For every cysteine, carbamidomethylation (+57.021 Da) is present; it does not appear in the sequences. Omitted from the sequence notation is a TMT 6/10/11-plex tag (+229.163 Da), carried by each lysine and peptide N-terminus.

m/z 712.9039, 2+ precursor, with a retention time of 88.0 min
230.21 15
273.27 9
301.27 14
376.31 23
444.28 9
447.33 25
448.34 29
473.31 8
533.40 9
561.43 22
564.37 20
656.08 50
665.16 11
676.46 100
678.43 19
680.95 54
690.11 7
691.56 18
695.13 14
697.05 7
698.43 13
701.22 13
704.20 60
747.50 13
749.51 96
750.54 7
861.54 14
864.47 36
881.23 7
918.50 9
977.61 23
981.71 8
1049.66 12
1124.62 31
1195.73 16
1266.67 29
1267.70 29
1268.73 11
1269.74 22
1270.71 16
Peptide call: AFIDANGMK, 99%
Modifications: only the fixed ones
Elemental formula: C58[13C]8H107N13[15N]2O17S
Monoisotopic mass: 1423.7899 Da
Taxon: Homo sapiens
Neutral mass: 1423.793 Da
Residues whose order the peaks leave open: none
Ions assigned:
a(1)	273.27
b(1)	301.27
y(1)	376.31
b(2)	448.34
a(3)	533.40
b(3)	561.43
y(3)	564.37
b(4)	676.46
y(4)	678.43
precursor-H2O^2	704.20
b(5)	747.50
y(5)	749.51
y(5) iso1	750.54
b(6)	861.54
y(6)	864.47
b(7)	918.50
y(7)	977.61
b(8)	1049.66
y(8)	1124.62

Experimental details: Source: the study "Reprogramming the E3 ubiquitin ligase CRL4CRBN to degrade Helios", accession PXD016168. This one is from Homo sapiens. Sample details: run type: fraction series; strain: Jurkat; material: cells; health: T-cell acute lymphoblastic leukemia cell line; time: 4 hours; tmt channels: vehicle (DMSO) x3, ALV1 1 µM, ALV2 1 µM; fraction: 23. The enzyme used for digestion was trypsin. The spectra come from Orbitrap Fusion Lumos, and fragmentation was by CID. Expect fragment mass errors of up to 0.5 m/z.